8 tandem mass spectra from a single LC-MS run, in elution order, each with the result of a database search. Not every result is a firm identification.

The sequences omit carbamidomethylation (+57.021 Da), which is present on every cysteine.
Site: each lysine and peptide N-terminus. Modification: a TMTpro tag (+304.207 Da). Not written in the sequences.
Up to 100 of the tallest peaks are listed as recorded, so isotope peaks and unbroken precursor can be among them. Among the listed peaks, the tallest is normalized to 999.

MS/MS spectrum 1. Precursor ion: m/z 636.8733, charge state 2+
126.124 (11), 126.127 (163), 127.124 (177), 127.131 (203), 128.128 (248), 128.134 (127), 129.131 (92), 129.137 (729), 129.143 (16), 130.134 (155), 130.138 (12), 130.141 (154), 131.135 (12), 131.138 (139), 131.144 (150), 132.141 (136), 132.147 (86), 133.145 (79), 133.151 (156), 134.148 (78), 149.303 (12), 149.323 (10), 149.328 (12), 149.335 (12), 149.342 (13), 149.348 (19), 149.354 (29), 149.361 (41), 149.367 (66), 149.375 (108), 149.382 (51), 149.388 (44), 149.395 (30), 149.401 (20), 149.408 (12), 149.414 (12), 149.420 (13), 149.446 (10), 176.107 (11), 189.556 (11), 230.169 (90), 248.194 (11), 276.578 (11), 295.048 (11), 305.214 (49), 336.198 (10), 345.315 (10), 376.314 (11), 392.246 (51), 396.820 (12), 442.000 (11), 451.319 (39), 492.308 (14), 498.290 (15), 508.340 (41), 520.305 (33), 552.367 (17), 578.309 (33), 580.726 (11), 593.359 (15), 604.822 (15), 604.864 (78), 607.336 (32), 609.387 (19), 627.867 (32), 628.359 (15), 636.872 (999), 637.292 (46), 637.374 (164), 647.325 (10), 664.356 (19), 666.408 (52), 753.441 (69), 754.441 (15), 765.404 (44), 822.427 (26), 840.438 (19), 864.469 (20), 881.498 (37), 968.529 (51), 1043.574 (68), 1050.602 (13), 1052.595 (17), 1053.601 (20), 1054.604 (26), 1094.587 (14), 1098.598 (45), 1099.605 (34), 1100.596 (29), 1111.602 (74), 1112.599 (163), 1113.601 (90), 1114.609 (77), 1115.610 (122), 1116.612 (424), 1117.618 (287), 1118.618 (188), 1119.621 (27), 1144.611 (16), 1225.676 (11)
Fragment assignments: 451.319: y1, 508.340: y2, 609.387: y3, 666.408: y4, 753.441: y5, 881.498: y6, 392.246: b1, 520.305: b2, 607.336: b3, 664.356: b4, 765.404: b5, 822.427: b6, 864.469: y6-NH3, 647.325: b4-NH3, 492.308: a2, 627.867: prec-H2O(2+), 628.359: prec-NH3(2+), 636.872: prec(2+), 305.214: tag ion, 126.124: reporter, 126.127: reporter, 127.124: reporter, 127.131: reporter, 128.128: reporter, 128.134: reporter, 129.131: reporter, 129.137: reporter, 129.143: reporter, 130.134: reporter, 130.138: reporter, 130.141: reporter, 131.135: reporter, 131.138: reporter, 131.144: reporter, 132.141: reporter, 132.147: reporter, 133.145: reporter, 133.151: reporter, 134.148: reporter, 637.374: prec(2+) 13C, 754.441: y5 13C
Suggested sequence: SQSGTGK
Assignment confidence: firm, 99%
Other possibilities: none

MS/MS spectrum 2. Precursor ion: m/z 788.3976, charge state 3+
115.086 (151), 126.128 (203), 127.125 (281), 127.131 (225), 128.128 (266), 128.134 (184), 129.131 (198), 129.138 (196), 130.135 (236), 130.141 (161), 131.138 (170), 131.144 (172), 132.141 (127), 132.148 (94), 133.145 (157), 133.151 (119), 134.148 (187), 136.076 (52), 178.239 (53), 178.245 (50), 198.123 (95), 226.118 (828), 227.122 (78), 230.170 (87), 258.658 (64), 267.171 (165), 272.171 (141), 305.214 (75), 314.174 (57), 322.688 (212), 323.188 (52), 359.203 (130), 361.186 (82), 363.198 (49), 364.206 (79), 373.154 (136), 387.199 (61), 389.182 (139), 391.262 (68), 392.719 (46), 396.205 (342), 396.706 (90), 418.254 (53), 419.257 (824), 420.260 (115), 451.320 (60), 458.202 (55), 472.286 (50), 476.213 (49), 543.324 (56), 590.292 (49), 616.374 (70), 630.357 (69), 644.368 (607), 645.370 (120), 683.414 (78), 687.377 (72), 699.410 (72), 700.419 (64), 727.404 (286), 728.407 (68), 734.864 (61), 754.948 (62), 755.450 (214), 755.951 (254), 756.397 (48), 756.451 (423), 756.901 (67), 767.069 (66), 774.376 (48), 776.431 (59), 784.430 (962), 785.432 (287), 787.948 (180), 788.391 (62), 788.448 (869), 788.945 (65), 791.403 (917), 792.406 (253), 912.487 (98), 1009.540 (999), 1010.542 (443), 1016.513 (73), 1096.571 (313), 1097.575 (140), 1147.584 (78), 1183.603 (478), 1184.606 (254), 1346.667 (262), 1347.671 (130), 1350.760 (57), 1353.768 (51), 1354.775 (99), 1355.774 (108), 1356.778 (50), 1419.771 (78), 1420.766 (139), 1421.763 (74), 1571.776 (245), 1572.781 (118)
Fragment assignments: 272.171: y2, 359.203: y3, 472.286: y4, 543.324: y5, 630.357: y6, 687.377: y7, 784.430: y8, 392.719: y8(2+), 912.487: y9, 1009.540: y10, 1096.571: y11, 1183.603: y12, 1346.667: y13, 1571.776: y15, 419.257: b1, 644.368: b3, 791.403: b4, 1016.513: b6, 727.404: b4-CH4SO, 774.376: b4-NH3, 391.262: a1, 616.374: a3, 198.123: internal PQ-CO, 226.118: internal PQ, 373.154: internal PQM[Oxidation], 389.182: internal PQY, 476.213: internal PQYS, 136.076: Imm-Y, 305.214: tag ion, 126.128: reporter, 127.125: reporter, 127.131: reporter, 128.128: reporter, 128.134: reporter, 129.131: reporter, 129.138: reporter, 130.135: reporter, 130.141: reporter, 131.138: reporter, 131.144: reporter, 132.141: reporter, 132.148: reporter, 133.145: reporter, 133.151: reporter, 134.148: reporter, 227.122: internal PQ 13C, 420.260: b1 13C, 645.370: b3 13C, 728.407: b4-CH4SO 13C, 785.432: y8 13C, 792.406: b4 13C, 1010.542: y10 13C, 1097.575: y11 13C, 1184.606: y12 13C, 1347.671: y13 13C, 1572.781: y15 13C
Suggested sequence: NPQM[Oxidation]PQYSSPQPGSALSPR via the M+1 peak
Assignment confidence: firm, 99%
Other possibilities: none

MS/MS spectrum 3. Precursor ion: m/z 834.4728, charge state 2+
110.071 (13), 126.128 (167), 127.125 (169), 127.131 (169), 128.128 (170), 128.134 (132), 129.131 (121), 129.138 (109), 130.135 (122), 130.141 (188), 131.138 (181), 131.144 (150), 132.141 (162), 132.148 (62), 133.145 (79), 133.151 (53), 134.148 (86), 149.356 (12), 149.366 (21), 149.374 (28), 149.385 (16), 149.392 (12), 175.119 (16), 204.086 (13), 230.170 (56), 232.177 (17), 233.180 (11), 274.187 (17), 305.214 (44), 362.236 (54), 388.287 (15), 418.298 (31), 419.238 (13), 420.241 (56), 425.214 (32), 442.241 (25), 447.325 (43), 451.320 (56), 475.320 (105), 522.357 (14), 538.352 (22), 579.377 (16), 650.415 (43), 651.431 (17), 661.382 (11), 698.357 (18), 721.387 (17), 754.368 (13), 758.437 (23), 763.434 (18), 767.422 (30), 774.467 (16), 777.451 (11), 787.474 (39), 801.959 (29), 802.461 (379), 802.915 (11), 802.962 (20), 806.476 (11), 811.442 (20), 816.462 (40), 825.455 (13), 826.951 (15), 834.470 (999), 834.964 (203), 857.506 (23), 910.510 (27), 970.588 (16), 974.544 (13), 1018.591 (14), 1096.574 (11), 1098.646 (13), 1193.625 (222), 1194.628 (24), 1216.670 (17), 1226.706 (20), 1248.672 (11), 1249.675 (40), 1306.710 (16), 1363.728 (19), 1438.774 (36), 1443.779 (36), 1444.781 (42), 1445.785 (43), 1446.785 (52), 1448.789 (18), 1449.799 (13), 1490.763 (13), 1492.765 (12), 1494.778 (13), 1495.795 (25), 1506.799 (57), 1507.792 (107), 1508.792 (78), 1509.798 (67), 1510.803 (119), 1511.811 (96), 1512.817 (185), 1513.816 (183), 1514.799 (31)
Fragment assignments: 175.119: y1, 442.241: y4, 698.357: y7, 811.442: y8, 910.510: y9, 1096.574: y11, 1193.625: y12, 1306.710: y13, 362.236: b1, 475.320: b2, 758.437: b5, 857.506: b6, 970.588: b7, 1098.646: b9, 1226.706: b10, 425.214: y4-NH3, 447.325: a2, 834.470: prec(2+), 305.214: tag ion, 126.128: reporter, 127.125: reporter, 127.131: reporter, 128.128: reporter, 128.134: reporter, 129.131: reporter, 129.138: reporter, 130.135: reporter, 130.141: reporter, 131.138: reporter, 131.144: reporter, 132.141: reporter, 132.148: reporter, 133.145: reporter, 133.151: reporter, 134.148: reporter, 834.964: prec(2+) 13C, 1194.628: y12 13C
Suggested sequence: GLPGEVLGAQP[Oxidation]GPR
Assignment confidence: fair, 70%
Other possibilities: something else (speculative, 30%)

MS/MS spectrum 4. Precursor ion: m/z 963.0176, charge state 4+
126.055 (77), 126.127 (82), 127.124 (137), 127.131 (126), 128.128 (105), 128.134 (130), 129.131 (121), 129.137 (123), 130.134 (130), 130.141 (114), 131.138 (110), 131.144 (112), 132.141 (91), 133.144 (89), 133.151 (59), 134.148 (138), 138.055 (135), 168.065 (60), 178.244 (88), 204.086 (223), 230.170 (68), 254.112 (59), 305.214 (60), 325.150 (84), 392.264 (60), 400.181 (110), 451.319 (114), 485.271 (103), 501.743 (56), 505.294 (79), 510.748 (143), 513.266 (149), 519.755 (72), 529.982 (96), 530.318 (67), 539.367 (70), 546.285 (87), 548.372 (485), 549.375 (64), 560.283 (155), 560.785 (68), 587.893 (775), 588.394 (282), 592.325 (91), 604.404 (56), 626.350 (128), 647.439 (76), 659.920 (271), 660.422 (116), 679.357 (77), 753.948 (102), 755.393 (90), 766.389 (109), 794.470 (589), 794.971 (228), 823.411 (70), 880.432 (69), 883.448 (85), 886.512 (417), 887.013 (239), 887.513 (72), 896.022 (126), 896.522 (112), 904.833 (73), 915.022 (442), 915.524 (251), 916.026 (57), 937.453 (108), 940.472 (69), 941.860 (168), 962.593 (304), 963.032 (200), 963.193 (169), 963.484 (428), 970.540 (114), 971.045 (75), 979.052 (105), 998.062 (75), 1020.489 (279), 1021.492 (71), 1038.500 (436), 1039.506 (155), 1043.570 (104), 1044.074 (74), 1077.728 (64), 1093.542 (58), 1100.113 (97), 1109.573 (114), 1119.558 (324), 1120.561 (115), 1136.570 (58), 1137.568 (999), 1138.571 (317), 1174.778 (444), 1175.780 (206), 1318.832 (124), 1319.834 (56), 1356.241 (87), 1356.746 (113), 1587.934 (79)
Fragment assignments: 451.319: y1, 548.372: y2, 1077.728: y4, 539.367: y4(2+), 1174.778: y5, 587.893: y5(2+), 392.264: y5(3+), 1318.832: y7, 659.920: y7(2+), 1587.934: y10, 794.470: y10(2+), 529.982: y10(3+), 886.512: y12(2+), 915.022: y13(2+), 979.052: y14(2+), 1043.570: y15(2+), 1100.113: y16(2+), 1356.241: y22(2+), 505.294: b2, 592.325: b3, 679.357: b4, 766.389: b5, 823.411: b6, 880.432: b7, 937.453: b8, 1038.500: b9, 1137.568: b10, 970.540: y14-NH3(2+), 1020.489: b9-H2O, 1119.558: b10-H2O, 1109.573: a10, 400.181: internal PSSAG, 513.266: internal PSSAGI, 305.214: tag ion, 126.127: reporter, 127.124: reporter, 127.131: reporter, 128.128: reporter, 128.134: reporter, 129.131: reporter, 129.137: reporter, 130.134: reporter, 130.141: reporter, 131.138: reporter, 131.144: reporter, 132.141: reporter, 133.144: reporter, 133.151: reporter, 134.148: reporter, 530.318: y10(3+) 13C, 549.375: y2 13C, 588.394: y5(2+) 13C, 660.422: y7(2+) 13C, 794.971: y10(2+) 13C, 887.013: y12(2+) 13C, 887.513: y12(2+) 13C2, 915.524: y13(2+) 13C, 916.026: y13(2+) 13C2, 971.045: y14-NH3(2+) 13C, 1021.492: b9-H2O 13C, 1039.506: b9 13C, 1044.074: y15(2+) 13C, 1120.561: b10-H2O 13C, 1138.571: b10 13C, 1175.780: y5 13C, 1319.834: y7 13C, 1356.746: y22(2+) 13C
Suggested sequence: AESSSGGGTVPSSAGILEQGPSPGDGSPPKPK via the M+1 peak
Assignment confidence: firm, 99%
Other possibilities: none

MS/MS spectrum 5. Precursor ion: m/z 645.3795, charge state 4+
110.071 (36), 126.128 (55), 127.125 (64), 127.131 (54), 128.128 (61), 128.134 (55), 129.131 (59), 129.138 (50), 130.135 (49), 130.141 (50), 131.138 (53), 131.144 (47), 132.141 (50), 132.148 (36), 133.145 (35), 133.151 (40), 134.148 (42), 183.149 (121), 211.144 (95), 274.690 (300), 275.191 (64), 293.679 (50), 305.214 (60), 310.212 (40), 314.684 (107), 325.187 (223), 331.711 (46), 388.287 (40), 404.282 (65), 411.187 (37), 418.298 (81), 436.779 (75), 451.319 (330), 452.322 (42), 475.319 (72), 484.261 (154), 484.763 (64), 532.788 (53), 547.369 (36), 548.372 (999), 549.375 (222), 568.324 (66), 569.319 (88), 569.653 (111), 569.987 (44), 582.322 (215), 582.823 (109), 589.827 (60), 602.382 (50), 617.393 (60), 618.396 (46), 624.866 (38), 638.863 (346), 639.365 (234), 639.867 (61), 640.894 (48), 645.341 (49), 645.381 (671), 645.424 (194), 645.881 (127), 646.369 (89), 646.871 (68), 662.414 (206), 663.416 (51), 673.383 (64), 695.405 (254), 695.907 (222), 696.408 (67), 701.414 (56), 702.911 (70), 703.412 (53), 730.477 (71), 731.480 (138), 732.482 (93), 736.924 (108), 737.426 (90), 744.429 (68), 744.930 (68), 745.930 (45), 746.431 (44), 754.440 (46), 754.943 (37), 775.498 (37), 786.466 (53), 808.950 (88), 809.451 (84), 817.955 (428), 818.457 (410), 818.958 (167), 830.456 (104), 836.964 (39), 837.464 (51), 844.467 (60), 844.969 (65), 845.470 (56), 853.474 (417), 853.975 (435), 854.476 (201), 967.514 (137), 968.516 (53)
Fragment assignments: 451.319: y1, 548.372: y2, 274.690: y2(2+), 662.414: y3, 331.711: y3(2+), 775.498: y4, 436.779: y5(2+), 404.282: b1, 475.319: b2, 701.414: b4, 830.456: b5, 967.514: b6, 484.261: b6(2+), 532.788: b7(2+), 325.187: internal PLN, 110.071: Imm-H, 305.214: tag ion, 126.128: reporter, 127.125: reporter, 127.131: reporter, 128.128: reporter, 128.134: reporter, 129.131: reporter, 129.138: reporter, 130.135: reporter, 130.141: reporter, 131.138: reporter, 131.144: reporter, 132.141: reporter, 132.148: reporter, 133.145: reporter, 133.151: reporter, 134.148: reporter, 275.191: y2(2+) 13C, 452.322: y1 13C, 484.763: b6(2+) 13C, 549.375: y2 13C, 663.416: y3 13C, 968.516: b6 13C
Suggested sequence: VAPEEHPILLTEAPLNPK via the M+2 peak
Assignment confidence: firm, 99%
Other possibilities: none

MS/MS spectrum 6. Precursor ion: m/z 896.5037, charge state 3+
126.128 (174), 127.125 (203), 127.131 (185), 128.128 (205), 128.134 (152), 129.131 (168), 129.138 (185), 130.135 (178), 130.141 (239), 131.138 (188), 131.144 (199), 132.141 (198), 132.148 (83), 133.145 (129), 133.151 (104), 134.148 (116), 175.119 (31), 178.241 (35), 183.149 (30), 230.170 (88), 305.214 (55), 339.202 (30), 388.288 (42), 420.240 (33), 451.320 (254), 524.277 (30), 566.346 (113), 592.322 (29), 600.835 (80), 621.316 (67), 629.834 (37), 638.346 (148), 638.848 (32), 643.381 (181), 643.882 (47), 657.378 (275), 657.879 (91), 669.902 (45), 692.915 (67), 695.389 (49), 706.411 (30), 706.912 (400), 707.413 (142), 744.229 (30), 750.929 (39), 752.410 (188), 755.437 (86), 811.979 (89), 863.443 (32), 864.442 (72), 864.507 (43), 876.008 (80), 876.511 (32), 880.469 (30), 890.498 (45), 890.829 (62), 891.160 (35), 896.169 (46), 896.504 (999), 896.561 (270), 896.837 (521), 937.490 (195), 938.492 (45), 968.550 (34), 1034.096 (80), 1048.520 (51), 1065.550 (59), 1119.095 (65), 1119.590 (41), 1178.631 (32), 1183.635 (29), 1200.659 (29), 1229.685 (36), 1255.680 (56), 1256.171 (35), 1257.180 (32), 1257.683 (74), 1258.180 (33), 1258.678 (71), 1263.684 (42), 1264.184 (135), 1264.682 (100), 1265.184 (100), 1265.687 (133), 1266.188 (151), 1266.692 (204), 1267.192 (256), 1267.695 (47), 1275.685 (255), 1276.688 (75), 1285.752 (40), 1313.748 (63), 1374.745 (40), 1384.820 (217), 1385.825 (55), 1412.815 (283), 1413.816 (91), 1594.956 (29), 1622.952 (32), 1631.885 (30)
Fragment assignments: 451.320: y1, 566.346: y2, 695.389: y3, 752.410: y4, 880.469: y5, 937.490: y6, 1065.550: y7, 1178.631: y8, 1275.685: y9, 638.346: y9(2+), 1374.745: y10, 1034.096: y17(2+), 621.316: b3, 1200.659: b9, 600.835: b9(2+), 1313.748: b10, 657.378: b10(2+), 1412.815: b11, 706.912: b11(2+), 755.437: b12(2+), 1622.952: b13, 811.979: b13(2+), 876.008: b14(2+), 968.550: b16(2+), 1119.095: b19(2+), 863.443: y5-NH3, 1048.520: y7-NH3, 524.277: y7-H2O(2+), 1257.683: y9-H2O, 629.834: y9-NH3(2+), 1183.635: b9-NH3, 592.322: b9-NH3(2+), 1285.752: a10, 1384.820: a11, 1594.956: a13, 890.498: prec-H2O(3+), 896.504: prec(3+), 339.202: internal PLQ, 305.214: tag ion, 126.128: reporter, 127.125: reporter, 127.131: reporter, 128.128: reporter, 128.134: reporter, 129.131: reporter, 129.138: reporter, 130.135: reporter, 130.141: reporter, 131.138: reporter, 131.144: reporter, 132.141: reporter, 132.148: reporter, 133.145: reporter, 133.151: reporter, 134.148: reporter, 638.848: y9(2+) 13C, 657.879: b10(2+) 13C, 707.413: b11(2+) 13C, 876.511: b14(2+) 13C, 890.829: prec-H2O(3+) 13C, 891.160: prec-H2O(3+) 13C2, 896.837: prec(3+) 13C, 938.492: y6 13C, 1119.590: b19(2+) 13C, 1258.678: y9-H2O 13C, 1276.688: y9 13C, 1385.825: a11 13C, 1413.816: b11 13C
Suggested sequence: NSDRPGVLGIVPLQGQGEDK
Assignment confidence: firm, 99%
Other possibilities: none

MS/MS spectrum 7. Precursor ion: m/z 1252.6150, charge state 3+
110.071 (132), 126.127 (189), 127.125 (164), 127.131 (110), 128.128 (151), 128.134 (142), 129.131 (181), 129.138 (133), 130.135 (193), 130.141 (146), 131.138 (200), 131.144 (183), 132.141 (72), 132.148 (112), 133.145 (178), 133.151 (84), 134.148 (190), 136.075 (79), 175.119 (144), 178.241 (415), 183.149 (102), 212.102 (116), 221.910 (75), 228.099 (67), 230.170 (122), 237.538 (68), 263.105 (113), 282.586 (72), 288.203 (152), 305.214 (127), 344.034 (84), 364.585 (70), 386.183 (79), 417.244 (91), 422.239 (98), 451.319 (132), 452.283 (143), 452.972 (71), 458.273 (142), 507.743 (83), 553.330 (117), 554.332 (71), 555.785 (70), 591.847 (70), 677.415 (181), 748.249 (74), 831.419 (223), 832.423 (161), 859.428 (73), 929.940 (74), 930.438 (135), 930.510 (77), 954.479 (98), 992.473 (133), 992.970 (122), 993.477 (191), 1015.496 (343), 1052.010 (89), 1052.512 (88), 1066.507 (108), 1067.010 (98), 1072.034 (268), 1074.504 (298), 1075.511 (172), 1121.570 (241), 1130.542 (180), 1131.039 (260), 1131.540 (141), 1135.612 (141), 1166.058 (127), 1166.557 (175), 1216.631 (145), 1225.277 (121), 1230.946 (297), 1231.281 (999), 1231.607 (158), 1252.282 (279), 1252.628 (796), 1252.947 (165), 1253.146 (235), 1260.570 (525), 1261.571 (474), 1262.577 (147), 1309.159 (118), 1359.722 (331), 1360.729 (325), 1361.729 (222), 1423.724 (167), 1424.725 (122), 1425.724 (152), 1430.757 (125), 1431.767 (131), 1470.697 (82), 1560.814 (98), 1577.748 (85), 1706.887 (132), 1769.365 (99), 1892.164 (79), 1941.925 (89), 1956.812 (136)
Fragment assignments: 175.119: y1, 288.203: y2, 417.244: y3, 1423.724: y12, 452.283: b1, 553.330: b2, 831.419: b4, 1074.504: b6, 1260.570: b8, 1470.697: b10, 992.473: b14(2+), 1359.722: y12-CH4SO, 1430.757: y13-CH4SO, 386.183: internal TFH, 110.071: Imm-H, 136.075: Imm-Y, 305.214: tag ion, 126.127: reporter, 127.125: reporter, 127.131: reporter, 128.128: reporter, 128.134: reporter, 129.131: reporter, 129.138: reporter, 130.135: reporter, 130.141: reporter, 131.138: reporter, 131.144: reporter, 132.141: reporter, 132.148: reporter, 133.145: reporter, 133.151: reporter, 134.148: reporter, 554.332: b2 13C, 832.423: b4 13C, 992.970: b14(2+) 13C, 993.477: b14(2+) 13C2, 1075.511: b6 13C, 1261.571: b8 13C, 1262.577: b8 13C2, 1360.729: y12-CH4SO 13C, 1361.729: y12-CH4SO 13C2, 1424.725: y12 13C, 1425.724: y12 13C2, 1431.767: y13-CH4SO 13C
Suggested sequence: FTYDQDGEPIQTFHFQAPTM[Oxidation]ATYQVVELR via the M+3 peak
Assignment confidence: good, 85%
Other possibilities: something else (speculative, 15%)

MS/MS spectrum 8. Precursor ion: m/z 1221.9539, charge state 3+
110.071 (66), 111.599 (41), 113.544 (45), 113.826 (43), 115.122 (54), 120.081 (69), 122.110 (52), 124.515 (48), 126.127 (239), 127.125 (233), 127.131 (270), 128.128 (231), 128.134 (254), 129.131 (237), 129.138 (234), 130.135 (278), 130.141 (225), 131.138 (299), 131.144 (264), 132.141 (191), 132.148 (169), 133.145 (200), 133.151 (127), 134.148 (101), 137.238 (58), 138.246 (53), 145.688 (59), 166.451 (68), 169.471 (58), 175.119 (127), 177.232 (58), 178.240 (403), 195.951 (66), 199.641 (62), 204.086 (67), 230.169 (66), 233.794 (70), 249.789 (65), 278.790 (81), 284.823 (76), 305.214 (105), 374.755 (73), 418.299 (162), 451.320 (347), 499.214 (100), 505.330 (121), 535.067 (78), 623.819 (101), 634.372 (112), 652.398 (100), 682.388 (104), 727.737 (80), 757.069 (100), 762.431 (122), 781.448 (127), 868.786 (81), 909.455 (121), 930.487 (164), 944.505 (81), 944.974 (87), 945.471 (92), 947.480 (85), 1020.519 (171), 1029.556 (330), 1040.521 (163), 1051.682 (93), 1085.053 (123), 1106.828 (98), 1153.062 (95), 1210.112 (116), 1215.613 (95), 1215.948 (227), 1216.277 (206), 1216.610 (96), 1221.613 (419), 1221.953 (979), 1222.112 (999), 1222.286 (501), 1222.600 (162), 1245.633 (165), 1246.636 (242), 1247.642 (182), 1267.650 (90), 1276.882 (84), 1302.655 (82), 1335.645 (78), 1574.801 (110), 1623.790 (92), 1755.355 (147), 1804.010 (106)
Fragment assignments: 175.119: y1, 947.480: y9, 1245.633: y12, 1574.801: y15, 1020.519: y20(2+), 505.330: b2, 634.372: b3, 762.431: b4, 1040.521: b6, 1267.650: b8, 909.455: b14(2+), 944.974: b15(2+), 1153.062: b19(2+), 1215.613: prec-H2O(3+), 1221.613: prec(3+), 110.071: Imm-H, 305.214: tag ion, 126.127: reporter, 127.125: reporter, 127.131: reporter, 128.128: reporter, 128.134: reporter, 129.131: reporter, 129.138: reporter, 130.135: reporter, 130.141: reporter, 131.138: reporter, 131.144: reporter, 132.141: reporter, 132.148: reporter, 133.145: reporter, 133.151: reporter, 134.148: reporter, 945.471: b15(2+) 13C, 1215.948: prec-H2O(3+) 13C, 1216.277: prec-H2O(3+) 13C2, 1216.610: prec-H2O(3+) 13C3, 1221.953: prec(3+) 13C, 1222.286: prec(3+) 13C2, 1246.636: y12 13C, 1247.642: y12 13C2
Suggested sequence: SLEQYDQVLDGAHGASLTDLANLSEGVSLAER via the M+1 peak
Assignment confidence: good, 90%
Other possibilities: none

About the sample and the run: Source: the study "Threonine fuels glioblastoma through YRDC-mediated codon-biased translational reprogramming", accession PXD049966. Taxonomy: Homo sapiens. Sample conditions: strain: GSC456; material: glioblastoma stem cells; health: glioblastoma; fraction: 04. Protease used: trypsin. How were the spectra acquired? On Orbitrap Fusion Lumos, using HCD.